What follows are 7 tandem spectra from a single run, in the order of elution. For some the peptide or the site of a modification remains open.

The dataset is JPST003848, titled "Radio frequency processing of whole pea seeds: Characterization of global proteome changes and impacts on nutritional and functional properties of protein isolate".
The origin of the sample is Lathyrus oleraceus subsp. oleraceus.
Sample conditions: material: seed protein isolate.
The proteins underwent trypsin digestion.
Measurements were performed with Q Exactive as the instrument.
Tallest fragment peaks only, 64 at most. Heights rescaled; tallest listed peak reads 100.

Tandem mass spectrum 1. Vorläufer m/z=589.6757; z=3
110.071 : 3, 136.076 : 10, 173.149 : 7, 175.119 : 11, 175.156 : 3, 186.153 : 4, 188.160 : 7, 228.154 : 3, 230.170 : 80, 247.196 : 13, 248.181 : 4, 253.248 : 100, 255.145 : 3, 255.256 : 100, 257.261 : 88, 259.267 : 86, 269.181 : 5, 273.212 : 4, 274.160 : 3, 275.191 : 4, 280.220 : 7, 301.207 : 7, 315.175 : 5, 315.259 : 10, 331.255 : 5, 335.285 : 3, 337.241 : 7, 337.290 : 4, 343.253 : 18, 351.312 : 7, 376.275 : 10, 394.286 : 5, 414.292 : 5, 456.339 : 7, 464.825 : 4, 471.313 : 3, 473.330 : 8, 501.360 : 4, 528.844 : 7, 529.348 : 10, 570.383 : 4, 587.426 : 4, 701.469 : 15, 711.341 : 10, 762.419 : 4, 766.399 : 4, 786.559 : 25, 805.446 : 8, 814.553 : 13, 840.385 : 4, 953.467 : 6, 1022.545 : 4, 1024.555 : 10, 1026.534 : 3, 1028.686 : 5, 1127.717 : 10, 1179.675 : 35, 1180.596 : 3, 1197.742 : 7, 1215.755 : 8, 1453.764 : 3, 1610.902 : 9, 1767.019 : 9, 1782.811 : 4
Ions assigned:
y1: 175.119
y6: 711.341
y7: 840.385
y8: 953.467
y10: 1180.596
b1: 587.426
b2: 701.469
b3: 814.553
b5^2+: 528.844
b6: 1127.717
a3: 786.559
prec: 1767.019
imm Y: 136.076
intact tag: 230.170
Possible identities:
- [TMT6plex]-K[TMT6plex]NILEASYNTR - good
Formula: C72[13C]8H133N19[15N]2O23

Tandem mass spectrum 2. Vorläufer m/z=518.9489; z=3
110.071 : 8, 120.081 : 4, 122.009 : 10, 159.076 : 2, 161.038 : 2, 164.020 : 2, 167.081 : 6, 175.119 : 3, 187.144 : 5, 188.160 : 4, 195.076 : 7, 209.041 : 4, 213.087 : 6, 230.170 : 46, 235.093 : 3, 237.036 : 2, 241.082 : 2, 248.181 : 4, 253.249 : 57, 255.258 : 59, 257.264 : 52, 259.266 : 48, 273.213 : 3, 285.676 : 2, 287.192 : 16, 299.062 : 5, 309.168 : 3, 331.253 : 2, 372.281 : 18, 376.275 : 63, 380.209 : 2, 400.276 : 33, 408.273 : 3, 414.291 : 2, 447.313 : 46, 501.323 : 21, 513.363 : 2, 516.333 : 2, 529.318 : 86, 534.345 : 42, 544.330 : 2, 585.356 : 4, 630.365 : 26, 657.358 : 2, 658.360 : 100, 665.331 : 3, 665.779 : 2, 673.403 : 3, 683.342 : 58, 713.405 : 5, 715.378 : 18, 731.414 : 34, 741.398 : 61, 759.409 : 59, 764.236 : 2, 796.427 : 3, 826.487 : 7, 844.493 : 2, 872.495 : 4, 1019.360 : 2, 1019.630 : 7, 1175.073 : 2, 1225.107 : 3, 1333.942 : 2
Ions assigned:
y1: 376.275
y2: 447.313
y3: 534.345
y4: 683.342
y5: 796.427
b1: 287.192
b2: 400.276
b3: 529.318
b4: 658.360
b5: 759.409
b6: 872.495
y3-18: 516.333
y4-18: 665.331
b5-18: 741.398
a2: 372.281
a3: 501.323
a4: 630.365
a5: 731.414
a6: 844.493
internal-SA: 159.076
internal-C[+45.9877]S-28: 209.041
internal-C[+45.9877]S: 237.036
intact tag: 230.170
Possible identities:
- [+229.1629]-GLEETIC[+45.9877]SAK[+229.1629] - good

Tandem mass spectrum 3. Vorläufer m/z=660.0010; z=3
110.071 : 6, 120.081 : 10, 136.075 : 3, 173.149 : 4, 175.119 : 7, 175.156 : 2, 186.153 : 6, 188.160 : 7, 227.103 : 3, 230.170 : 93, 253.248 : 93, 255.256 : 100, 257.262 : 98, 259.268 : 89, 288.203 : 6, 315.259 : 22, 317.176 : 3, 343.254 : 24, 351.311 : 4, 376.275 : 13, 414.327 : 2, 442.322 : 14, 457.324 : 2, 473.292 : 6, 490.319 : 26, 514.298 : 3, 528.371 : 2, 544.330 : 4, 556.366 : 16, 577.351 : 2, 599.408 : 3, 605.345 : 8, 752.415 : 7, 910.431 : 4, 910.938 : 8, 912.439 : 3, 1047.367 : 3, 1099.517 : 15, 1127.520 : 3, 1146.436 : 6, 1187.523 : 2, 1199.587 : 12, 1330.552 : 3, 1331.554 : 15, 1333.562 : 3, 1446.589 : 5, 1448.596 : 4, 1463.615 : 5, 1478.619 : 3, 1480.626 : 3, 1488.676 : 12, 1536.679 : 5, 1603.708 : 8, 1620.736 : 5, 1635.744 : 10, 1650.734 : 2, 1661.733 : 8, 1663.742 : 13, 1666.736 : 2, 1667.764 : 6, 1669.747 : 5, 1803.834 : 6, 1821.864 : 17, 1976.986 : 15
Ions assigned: -
Possible identities: no confident match

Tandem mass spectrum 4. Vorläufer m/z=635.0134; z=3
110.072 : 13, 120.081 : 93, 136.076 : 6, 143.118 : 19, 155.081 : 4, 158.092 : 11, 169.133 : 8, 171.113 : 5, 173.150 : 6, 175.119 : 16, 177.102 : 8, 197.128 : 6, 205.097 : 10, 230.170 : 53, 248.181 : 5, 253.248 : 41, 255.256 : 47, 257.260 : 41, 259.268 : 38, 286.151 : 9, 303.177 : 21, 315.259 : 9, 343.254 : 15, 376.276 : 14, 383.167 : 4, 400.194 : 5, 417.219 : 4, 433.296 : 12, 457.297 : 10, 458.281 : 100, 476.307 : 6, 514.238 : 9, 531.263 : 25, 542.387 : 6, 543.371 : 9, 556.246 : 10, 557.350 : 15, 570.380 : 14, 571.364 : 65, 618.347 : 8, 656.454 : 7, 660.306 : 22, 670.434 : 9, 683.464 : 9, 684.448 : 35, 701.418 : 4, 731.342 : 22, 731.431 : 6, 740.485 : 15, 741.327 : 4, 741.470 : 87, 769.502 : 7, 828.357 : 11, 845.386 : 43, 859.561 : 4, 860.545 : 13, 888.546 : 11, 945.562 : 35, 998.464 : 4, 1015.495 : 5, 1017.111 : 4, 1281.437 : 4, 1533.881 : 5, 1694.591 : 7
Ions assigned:
y1: 175.119
y2: 303.177
y3: 417.219
y4: 531.263
y5: 660.306
y6: 731.342
y7: 845.386
y9: 1015.495
b1: 343.254
b2: 458.281
b3: 571.364
b4: 684.448
b5: 741.470
b6: 888.546
b7: 945.562
y1-17: 158.092
y2-17: 286.151
y3-17: 400.194
y4-17: 514.238
y7-17: 828.357
y9-17: 998.464
a1: 315.259
a3: 543.371
a4: 656.454
a6: 860.545
internal-LG-28: 143.118
internal-LG: 171.113
internal-GF-28: 177.102
internal-GF: 205.097
imm F: 120.081
intact tag: 230.170
Possible identities:
- [TMT6plex]-LDLLGFGINAENNQR - firm
Formula: C80[13C]4H136N23[15N]O26

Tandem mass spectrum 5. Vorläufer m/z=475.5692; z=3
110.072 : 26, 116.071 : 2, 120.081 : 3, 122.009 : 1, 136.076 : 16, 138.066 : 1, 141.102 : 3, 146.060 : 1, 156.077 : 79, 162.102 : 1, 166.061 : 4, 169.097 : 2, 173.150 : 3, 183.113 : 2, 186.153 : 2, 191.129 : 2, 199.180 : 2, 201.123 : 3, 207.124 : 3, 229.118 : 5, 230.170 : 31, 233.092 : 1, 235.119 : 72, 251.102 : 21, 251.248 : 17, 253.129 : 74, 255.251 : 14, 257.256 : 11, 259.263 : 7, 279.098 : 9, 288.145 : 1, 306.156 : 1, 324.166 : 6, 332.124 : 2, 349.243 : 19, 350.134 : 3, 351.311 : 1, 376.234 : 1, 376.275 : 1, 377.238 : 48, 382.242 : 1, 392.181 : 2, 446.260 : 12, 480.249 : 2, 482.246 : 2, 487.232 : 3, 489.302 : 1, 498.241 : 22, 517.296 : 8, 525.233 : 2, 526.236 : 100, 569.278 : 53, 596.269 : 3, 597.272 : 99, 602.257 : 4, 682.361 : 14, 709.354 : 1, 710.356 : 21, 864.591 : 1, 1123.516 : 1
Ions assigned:
y1: 156.077
y2: 253.129
y3: 324.166
y4: 487.232
y5: 602.257
b1: 377.238
b2: 526.236
b3: 597.272
b4: 710.356
y1-18: 138.066
y2-18: 235.119
y3-18: 306.156
a1: 349.243
a2: 498.241
a3: 569.278
a4: 682.361
internal-AP-28: 141.102
internal-AP: 169.097
internal-ID-28: 201.123
internal-ID: 229.118
internal-DY-28: 251.102
internal-DY: 279.098
internal-DYA: 350.134
internal-IDY: 392.181
imm H: 110.072
imm F: 120.081
imm Y: 136.076
intact tag: 230.170
Possible identities:
- [+229.1629]-FC[+45.9877]ALIDYAPH - good

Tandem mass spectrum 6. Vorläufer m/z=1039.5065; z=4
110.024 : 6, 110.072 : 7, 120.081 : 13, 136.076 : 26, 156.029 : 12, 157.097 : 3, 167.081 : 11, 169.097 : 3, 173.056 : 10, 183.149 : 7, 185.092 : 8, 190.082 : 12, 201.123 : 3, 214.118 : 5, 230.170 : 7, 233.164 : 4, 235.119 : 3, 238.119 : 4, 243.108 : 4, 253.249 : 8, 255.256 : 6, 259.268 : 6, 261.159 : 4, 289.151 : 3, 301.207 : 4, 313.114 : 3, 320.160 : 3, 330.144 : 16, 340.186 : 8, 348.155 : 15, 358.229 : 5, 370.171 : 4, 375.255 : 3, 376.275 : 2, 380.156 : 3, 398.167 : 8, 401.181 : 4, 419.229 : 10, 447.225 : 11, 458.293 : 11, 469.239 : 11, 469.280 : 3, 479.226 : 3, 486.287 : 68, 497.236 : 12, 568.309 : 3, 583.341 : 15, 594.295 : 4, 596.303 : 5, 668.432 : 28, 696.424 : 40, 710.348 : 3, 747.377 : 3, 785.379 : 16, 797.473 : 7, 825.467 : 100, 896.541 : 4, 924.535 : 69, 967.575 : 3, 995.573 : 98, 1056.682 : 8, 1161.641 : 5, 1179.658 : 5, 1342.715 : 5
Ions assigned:
y2: 190.082
y3: 289.151
y9: 785.379
b1: 301.207
b2: 358.229
b3: 486.287
b4: 583.341
b5: 696.424
b6: 825.467
b7: 924.535
b8: 995.573
b10: 1179.658
b11: 1342.715
y2-17: 173.056
b10-18: 1161.641
a3: 458.293
a5: 668.432
a6: 797.473
a7: 896.541
a8: 967.575
internal-PS-28: 157.097
internal-PS-18: 167.081
internal-AP: 169.097
internal-PS: 185.092
internal-VN: 214.118
internal-FL-28: 233.164
internal-HP: 235.119
internal-NQ: 243.108
internal-FL: 261.159
internal-PSY-18: 330.144
internal-PIE: 340.186
internal-PSY: 348.155
internal-PN[+0.9840]GGA: 398.167
internal-ASNQ: 401.181
internal-FLAS: 419.229
internal-PSYV: 447.225
internal-SYVF: 497.236
internal-PSYVF: 594.295
imm H: 110.072
imm F: 120.081
imm Y: 136.076
intact tag: 230.170
Possible identities:
- [+229.1629]-AGQPIEVAPSYVFLASNQC[+45.9877]SSYFTGQVLHPN[+0.9840]GGAVVNG - fair

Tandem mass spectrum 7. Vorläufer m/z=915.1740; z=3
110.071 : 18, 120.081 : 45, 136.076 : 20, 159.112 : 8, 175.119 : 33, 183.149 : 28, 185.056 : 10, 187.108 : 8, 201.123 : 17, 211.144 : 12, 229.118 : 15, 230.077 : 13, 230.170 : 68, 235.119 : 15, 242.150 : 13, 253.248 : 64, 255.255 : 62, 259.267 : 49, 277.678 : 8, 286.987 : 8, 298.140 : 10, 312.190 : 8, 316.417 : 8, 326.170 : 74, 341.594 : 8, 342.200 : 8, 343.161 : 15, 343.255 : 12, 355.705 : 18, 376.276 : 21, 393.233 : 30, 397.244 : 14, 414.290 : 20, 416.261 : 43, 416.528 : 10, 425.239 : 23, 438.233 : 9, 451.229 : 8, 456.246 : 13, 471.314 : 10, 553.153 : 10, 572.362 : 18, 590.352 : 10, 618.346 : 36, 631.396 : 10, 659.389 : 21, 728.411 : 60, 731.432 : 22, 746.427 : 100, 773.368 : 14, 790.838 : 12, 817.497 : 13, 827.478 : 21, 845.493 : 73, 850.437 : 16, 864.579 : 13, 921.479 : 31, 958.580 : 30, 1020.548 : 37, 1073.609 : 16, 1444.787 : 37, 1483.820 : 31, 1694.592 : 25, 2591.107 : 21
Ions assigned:
y1: 175.119
y3: 416.261
y7: 850.437
y8: 921.479
y9: 1020.548
y13: 1444.787
b1: 343.255
b2: 414.290
b3: 471.314
b4: 572.362
b5: 659.389
b6: 746.427
b7: 845.493
b8: 958.580
b6-18: 728.411
b7-18: 827.478
a5: 631.396
a7: 817.497
internal-VAA: 242.150
internal-PLD: 326.170
internal-PLDV: 425.239
imm F: 120.081
intact tag: 230.170
Possible identities:
- [TMT6plex]-LAGTSSVINNLPLDVVAATFN[Deamidated]LQR - good
Formula: C119[13C]4H204N31[15N]O38